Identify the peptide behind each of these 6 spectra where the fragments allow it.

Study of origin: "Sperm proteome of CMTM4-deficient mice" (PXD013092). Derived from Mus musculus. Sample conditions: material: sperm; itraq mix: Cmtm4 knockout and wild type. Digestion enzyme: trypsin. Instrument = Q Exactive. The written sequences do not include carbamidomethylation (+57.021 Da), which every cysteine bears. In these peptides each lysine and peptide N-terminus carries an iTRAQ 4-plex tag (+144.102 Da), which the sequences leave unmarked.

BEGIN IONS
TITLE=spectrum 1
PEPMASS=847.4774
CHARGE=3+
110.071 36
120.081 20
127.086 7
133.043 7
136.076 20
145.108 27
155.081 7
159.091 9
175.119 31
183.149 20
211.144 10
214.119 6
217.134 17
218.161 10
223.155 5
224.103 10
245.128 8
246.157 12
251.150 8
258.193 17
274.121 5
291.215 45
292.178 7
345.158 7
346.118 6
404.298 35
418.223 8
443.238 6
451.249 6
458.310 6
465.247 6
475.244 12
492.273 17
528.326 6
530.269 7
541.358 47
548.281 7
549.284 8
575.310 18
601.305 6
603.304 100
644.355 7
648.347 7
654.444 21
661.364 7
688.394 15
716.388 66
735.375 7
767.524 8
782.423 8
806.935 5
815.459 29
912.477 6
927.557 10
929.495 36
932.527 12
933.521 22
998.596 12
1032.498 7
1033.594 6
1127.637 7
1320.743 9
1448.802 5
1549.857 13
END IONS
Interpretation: none found

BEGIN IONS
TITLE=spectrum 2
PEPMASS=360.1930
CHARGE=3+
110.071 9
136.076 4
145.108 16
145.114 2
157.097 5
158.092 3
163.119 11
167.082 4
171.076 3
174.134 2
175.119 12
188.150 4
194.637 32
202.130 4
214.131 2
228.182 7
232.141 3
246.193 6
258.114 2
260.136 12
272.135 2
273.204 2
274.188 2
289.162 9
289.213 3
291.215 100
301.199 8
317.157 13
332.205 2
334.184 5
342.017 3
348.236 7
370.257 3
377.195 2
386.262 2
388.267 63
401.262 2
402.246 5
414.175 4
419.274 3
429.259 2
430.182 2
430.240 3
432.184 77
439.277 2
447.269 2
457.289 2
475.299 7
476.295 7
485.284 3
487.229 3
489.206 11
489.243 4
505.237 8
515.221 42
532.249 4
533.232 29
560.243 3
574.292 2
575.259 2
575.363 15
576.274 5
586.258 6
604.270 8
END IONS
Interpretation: no confident match

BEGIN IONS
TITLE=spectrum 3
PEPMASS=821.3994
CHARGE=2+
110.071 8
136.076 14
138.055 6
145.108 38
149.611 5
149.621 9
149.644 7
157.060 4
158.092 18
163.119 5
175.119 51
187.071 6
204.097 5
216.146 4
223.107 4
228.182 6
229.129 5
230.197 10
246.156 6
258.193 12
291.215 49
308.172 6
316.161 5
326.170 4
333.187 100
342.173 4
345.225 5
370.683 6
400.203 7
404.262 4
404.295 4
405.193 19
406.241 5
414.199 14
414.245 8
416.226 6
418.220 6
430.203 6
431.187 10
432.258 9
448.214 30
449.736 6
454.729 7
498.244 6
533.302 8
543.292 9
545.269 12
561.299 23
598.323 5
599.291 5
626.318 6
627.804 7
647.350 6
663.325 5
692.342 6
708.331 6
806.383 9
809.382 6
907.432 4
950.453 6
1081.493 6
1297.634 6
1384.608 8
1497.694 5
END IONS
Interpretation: unassigned

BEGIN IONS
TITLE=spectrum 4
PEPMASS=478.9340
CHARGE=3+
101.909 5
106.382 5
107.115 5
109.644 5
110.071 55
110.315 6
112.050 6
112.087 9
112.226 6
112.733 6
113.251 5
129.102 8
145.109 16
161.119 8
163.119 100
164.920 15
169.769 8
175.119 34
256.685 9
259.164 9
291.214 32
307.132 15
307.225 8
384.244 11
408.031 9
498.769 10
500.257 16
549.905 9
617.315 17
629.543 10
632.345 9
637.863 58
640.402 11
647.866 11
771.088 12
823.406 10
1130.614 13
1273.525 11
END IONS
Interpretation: unknown

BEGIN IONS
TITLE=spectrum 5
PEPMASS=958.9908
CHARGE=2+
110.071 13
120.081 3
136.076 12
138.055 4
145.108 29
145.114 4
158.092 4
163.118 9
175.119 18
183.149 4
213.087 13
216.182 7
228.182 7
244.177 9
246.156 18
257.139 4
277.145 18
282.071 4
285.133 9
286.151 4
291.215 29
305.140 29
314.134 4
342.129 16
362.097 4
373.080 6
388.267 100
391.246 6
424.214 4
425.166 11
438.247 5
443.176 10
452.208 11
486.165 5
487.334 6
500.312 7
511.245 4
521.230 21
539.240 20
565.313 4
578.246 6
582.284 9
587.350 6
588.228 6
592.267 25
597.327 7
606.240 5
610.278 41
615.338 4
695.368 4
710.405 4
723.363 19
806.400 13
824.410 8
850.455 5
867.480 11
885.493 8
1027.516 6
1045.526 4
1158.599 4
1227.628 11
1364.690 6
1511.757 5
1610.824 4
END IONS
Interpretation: no reliable match

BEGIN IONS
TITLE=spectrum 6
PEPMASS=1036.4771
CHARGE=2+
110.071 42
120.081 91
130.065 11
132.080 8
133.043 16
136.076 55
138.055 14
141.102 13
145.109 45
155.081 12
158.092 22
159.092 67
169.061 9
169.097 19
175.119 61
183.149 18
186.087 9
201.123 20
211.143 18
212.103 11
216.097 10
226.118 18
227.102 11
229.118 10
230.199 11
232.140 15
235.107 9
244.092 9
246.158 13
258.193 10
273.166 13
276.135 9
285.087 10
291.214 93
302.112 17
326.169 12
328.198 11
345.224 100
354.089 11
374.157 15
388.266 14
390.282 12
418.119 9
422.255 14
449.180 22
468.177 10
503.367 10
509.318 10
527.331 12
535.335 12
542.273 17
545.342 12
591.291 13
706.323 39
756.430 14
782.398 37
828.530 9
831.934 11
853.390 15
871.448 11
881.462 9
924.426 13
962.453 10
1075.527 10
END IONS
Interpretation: not identified